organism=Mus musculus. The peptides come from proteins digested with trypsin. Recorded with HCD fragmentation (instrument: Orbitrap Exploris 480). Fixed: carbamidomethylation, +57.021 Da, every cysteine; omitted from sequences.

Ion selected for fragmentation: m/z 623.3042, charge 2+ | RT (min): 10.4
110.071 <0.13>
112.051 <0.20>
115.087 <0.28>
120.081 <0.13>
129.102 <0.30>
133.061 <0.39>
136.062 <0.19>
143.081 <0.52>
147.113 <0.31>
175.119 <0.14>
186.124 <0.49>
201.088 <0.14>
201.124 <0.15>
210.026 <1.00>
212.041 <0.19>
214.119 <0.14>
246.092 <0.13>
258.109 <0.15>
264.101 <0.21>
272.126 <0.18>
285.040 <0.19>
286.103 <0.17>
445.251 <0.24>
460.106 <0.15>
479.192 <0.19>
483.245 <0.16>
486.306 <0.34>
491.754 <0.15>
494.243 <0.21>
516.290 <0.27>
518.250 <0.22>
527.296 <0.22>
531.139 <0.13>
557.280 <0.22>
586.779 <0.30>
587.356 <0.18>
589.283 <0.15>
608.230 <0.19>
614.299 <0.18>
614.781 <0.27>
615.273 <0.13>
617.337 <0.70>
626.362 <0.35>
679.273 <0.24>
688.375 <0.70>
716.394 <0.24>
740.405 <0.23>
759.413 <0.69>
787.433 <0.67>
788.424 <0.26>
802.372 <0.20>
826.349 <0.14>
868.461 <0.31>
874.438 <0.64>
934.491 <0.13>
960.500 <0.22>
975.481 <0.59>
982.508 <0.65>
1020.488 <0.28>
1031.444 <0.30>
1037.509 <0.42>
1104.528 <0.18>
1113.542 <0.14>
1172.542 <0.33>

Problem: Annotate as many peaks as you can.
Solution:
133.061 y1 +N
264.101 y2 +M
527.296 b4
626.362 b5 +V
740.405 b6 +N
868.461 b7 +Q
982.508 b8 +N
491.754 b8^2+
1113.542 b9 +M
557.280 b9^2+
246.092 y2-H2O
483.245 b8-NH3^2+
614.299 parent-H2O^2+
614.781 parent-NH3^2+

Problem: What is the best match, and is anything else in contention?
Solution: LRQEVNQNMN (99%)

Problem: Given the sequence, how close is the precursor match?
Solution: The calculated value is m/z 623.3039, and the resulting error is +0.5 ppm.

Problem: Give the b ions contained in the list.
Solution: b4, b5, b6, b7, b8 and b9.

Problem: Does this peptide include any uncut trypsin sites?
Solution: 1, located after R2.

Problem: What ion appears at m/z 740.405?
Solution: The m/z 740.405 peak is b6, meaning the first 6 residues (LRQEVN), charge 1+.